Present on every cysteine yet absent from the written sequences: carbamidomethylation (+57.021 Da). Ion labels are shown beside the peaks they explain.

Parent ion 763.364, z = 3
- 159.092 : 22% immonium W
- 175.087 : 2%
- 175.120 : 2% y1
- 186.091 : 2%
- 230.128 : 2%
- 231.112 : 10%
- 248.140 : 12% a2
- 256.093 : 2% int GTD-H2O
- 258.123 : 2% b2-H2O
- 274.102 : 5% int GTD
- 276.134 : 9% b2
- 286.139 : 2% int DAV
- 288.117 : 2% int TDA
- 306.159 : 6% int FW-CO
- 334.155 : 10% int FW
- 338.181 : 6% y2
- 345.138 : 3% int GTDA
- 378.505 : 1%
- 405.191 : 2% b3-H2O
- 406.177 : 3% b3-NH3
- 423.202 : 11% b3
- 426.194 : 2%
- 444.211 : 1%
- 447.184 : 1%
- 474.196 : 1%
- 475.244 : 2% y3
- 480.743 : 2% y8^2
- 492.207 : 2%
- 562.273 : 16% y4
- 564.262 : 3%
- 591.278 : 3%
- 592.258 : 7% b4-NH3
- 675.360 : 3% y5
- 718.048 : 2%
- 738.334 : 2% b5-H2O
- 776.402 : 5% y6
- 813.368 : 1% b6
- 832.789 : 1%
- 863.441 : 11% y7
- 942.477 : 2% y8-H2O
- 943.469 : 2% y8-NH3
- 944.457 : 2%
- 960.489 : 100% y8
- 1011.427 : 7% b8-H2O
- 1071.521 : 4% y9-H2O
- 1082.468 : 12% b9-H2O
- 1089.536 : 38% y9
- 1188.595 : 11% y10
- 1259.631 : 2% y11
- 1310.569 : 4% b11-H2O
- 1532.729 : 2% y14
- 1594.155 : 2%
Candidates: {"QFFWFGTDAVEPSTLSHYR": "99%"}
Molecular formula: C108H146N26O30
Share of listed intensity explained: 90%
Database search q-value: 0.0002
Observed mass: 2287.070 Da

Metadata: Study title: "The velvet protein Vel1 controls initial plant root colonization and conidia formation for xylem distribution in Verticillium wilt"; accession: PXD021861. The sample originates from Verticillium dahliae JR2. The sample: strain: JR2; material: mycelium; medium: potato dextrose medium; time: 72 h growth; extract: GFP-Trap affinity pull-down. The sample was digested using trypsin. The spectra were recorded on Q Exactive HF. Fragments with a clear isotope pattern were recalculated as singly charged ions.